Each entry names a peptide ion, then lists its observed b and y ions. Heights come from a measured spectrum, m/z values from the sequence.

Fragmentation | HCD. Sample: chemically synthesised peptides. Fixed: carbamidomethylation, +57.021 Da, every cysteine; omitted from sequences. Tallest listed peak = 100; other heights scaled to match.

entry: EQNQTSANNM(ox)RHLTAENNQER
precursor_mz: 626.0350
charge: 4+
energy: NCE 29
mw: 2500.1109
msms:
  175.119: 9  # y1
  216.614: 1  # y3++
  258.108: 11  # b2
  273.635: 2  # y4++
  304.162: 11  # y2
  330.657: 3  # y5++
  372.151: 3  # b3
  430.696: 2  # y7++
  432.220: 10  # y3
  481.220: 3  # y8++
  537.762: 2  # y9++
  546.263: 13  # y4
  581.604: 7  # y14+++
  605.283: 16  # y15+++
  606.292: 6  # y10++
  634.294: 48  # y16+++
  660.306: 18  # y5
  667.977: 100  # y17+++
  688.290: 2  # b6
  710.663: 26  # y18+++
  714.308: 8  # b12++
  748.677: 86  # y19+++
  789.349: 21  # y6
  814.882: 6  # y13++
  860.386: 17  # y7
  871.903: 6  # y14++
  907.422: 7  # y15++
  950.938: 13  # y16++
  961.433: 29  # y8
  1001.461: 18  # y17++
  1074.517: 3  # y9

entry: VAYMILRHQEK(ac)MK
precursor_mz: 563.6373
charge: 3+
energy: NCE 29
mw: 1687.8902
msms:
  147.113: 8  # y1
  171.113: 22  # b2
  278.153: 3  # y2
  289.154: 3  # y4++
  334.176: 7  # b3
  448.259: 5  # y3
  499.764: 2  # y7++
  556.306: 17  # y8++
  556.805: 10  # b9++
  577.301: 2  # y4
  612.848: 33  # y9++
  621.327: 8  # b10++
  678.368: 51  # y10++
  705.360: 1  # y5
  706.379: 3  # b11++
  759.900: 100  # y11++
  795.418: 71  # y12++
  842.419: 4  # y6

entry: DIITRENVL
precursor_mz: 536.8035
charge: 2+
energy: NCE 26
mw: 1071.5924
msms:
  132.102: 22  # y1
  229.118: 47  # b2
  231.170: 8  # y2
  342.202: 7  # b3
  421.722: 11  # b7++
  422.748: 12  # y7++
  443.250: 2  # b4
  471.256: 13  # b8++
  599.351: 5  # b5
  630.357: 9  # y5
  728.394: 6  # b6
  731.405: 60  # y6
  842.437: 52  # b7
  844.489: 100  # y7
  941.505: 37  # b8

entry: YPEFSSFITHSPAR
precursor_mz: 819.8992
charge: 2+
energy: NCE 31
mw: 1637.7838
msms:
  175.119: 14  # y1
  261.123: 30  # b2
  343.209: 21  # y3
  390.166: 29  # b3
  430.241: 31  # y4
  508.270: 2  # y9++
  537.234: 10  # b4
  551.786: 2  # y10++
  567.300: 23  # y5
  625.320: 22  # y11++
  668.347: 54  # y6
  689.841: 17  # y12++
  738.367: 100  # y13++
  781.432: 35  # y7
  928.500: 23  # y8
  1015.532: 46  # y9
  1102.564: 73  # y10
  1209.557: 3  # b10
  1249.632: 50  # y11
  1296.589: 4  # b11
  1378.675: 35  # y12
  1475.728: 4  # y13

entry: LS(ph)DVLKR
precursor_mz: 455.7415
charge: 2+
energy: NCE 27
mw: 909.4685
msms:
  175.119: 72  # y1
  258.187: 38  # y4++
  281.090: 5  # b2
  303.214: 39  # y2
  315.700: 15  # y5++
  399.199: 8  # y6++
  416.298: 94  # y3
  495.185: 3  # b4
  515.366: 100  # y4
  630.393: 35  # y5
  797.392: 8  # y6

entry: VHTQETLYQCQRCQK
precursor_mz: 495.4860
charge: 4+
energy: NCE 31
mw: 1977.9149
msms:
  147.113: 4  # y1
  237.135: 14  # b2
  298.145: 2  # b5++
  338.182: 5  # b3
  348.669: 5  # b6++
  390.843: 4  # y8+++
  435.202: 2  # y3
  440.200: 10  # y6++
  466.241: 10  # b4
  504.229: 27  # y7++
  505.234: 4  # y11+++
  585.761: 100  # y8++
  591.303: 2  # y4
  595.283: 16  # b5
  642.303: 43  # y9++
  692.827: 16  # y10++
  696.331: 11  # b6
  719.362: 3  # y5
  757.348: 3  # y11++
  809.415: 2  # b7
  879.392: 11  # y6
  1007.451: 3  # y7

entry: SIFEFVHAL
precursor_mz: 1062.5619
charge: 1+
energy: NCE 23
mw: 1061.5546
msms:
  340.198: 58  # y3
  439.266: 14  # y4
  586.335: 8  # y5
  624.303: 10  # b5
  723.371: 11  # b6
  860.430: 62  # b7
  862.446: 5  # y7
  931.467: 100  # b8

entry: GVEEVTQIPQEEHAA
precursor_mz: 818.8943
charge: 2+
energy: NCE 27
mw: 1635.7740
msms:
  157.097: 7  # b2
  286.140: 7  # b3
  298.151: 5  # y3
  415.182: 19  # b4
  514.251: 10  # b5
  556.236: 3  # y5
  615.298: 7  # b6
  743.357: 7  # b7
  774.370: 3  # b14++
  781.348: 100  # y7
  856.441: 14  # b8
  894.432: 22  # y8
  1022.490: 7  # y9
  1123.538: 33  # y10
  1222.606: 6  # y11
  1351.649: 3  # y12

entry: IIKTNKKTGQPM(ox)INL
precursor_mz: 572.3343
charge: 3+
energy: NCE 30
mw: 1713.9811
msms:
  132.102: 33  # y1
  227.175: 25  # b2
  246.145: 39  # y2
  355.270: 3  # b3
  359.229: 3  # y3
  413.779: 5  # b7++
  456.318: 5  # b4
  464.303: 3  # b8++
  556.843: 31  # b10++
  603.317: 9  # y5
  605.369: 8  # b11++
  678.887: 100  # b12++
  680.866: 8  # y12++
  698.456: 3  # b6
  735.429: 62  # b13++
  744.914: 22  # y13++
  792.451: 67  # b14++
  801.456: 11  # y14++
  826.551: 3  # b7
  1112.679: 14  # b10

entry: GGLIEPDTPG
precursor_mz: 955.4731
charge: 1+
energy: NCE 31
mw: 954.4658
msms:
  173.092: 71  # y2
  228.134: 39  # b3
  274.140: 37  # y3
  341.218: 23  # b4
  470.261: 17  # b5
  486.219: 100  # y5
  567.314: 5  # b6
  615.262: 7  # y6
  783.388: 18  # b8

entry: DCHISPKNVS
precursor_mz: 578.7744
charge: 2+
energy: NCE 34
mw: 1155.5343
msms:
  106.050: 9  # y1
  205.118: 16  # y2
  276.065: 11  # b2
  319.161: 4  # y3
  355.650: 2  # b6++
  413.124: 100  # b3
  419.697: 25  # b7++
  441.246: 32  # y8++
  447.256: 8  # y4
  476.719: 65  # b8++
  521.261: 10  # y9++
  526.208: 34  # b4
  544.309: 32  # y5
  613.240: 65  # b5
  631.341: 32  # y6
  710.293: 8  # b6
  744.425: 10  # y7
  838.388: 22  # b7
  881.484: 7  # y8
  952.431: 5  # b8
  1051.499: 1  # b9